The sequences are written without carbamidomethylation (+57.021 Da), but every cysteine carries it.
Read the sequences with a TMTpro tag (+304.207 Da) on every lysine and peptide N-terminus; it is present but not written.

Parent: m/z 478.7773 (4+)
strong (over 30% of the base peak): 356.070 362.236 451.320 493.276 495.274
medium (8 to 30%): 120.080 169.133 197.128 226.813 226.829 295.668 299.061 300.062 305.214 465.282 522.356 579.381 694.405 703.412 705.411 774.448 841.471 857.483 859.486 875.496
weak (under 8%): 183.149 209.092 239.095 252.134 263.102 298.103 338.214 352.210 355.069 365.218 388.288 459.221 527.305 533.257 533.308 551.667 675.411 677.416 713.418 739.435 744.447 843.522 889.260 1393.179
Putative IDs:
* GMPIATPVFDGAK | 0.99
Modifications: only the fixed ones
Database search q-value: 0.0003
Assignments:
ion	m/z
b(2)+	493.28
y(1)+	451.32
b(1)+	362.24
b(4)+	703.41
Imm-F	120.08
b(5)+	774.45
y(3)+	579.38
y(5)+	841.47
internal PV-CO	169.13
a(2)+	465.28
y(4)+	694.41
y(2)+	522.36
b(6)-H2O+	857.48
b(6)+	875.50
intact tag	305.21
internal PV	197.13
internal FD	263.10
internal PVFD	459.22

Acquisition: The digesting enzyme was trypsin. The instrument used was Orbitrap Fusion Lumos.